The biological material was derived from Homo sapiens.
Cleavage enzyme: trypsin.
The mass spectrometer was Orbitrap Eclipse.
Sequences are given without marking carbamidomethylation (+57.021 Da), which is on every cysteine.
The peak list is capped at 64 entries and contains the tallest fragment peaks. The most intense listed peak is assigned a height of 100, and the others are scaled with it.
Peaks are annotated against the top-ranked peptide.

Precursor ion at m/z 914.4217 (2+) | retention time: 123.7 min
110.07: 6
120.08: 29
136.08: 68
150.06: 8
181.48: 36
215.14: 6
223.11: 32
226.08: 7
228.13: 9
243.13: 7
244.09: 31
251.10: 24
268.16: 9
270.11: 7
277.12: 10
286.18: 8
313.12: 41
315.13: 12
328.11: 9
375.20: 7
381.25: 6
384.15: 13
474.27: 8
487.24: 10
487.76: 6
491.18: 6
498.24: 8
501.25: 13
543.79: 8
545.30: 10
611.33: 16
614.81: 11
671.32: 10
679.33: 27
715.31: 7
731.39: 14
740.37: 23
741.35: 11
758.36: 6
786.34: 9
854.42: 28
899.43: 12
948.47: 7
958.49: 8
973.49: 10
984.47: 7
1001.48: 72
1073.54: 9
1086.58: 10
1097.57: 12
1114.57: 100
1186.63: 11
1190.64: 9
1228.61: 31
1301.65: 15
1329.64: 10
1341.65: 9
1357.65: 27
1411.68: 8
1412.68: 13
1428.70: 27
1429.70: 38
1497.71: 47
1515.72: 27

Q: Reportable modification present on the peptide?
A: Nope.

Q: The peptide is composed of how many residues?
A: Length: 16 residues.

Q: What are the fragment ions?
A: y1 at 150.06 | y2 at 313.12 | b5 at 498.24 | b6 at 611.33 | b7 at 740.37 | b8 at 854.42 | b9 at 1001.48 | b9^2 at 501.25 | b10 at 1114.57 | b11 at 1228.61 | b11^2 at 614.81 | b12 at 1357.65 | b12^2 at 679.33 | b13 at 1428.70 | b14 at 1515.72 | b14^2 at 758.36 | b9-17 at 984.47 | b13-17 at 1411.68 | b14-18 at 1497.71 | a9 at 973.49 | int IE-28 at 215.14 | int SY-28 at 223.11 | int EN-18 at 226.08 | int IN at 228.13 | int IE at 243.13 | int EN at 244.09 | int SY at 251.10 | int NEA at 315.13 | int NFI at 375.20 | imm H at 110.07 | imm F at 120.08 | imm Y at 136.08 | b13-17 isotope at 1412.68 | b13 isotope at 1429.70

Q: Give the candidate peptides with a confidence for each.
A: GVFHGIENFINEASYM - 99%

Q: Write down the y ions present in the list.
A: y1 and y2.

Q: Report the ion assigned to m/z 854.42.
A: Ion: b8. m/z: 854.42. Corresponds to the first 8 residues (GVFHGIEN), charge 1+.

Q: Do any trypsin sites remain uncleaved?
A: No, none.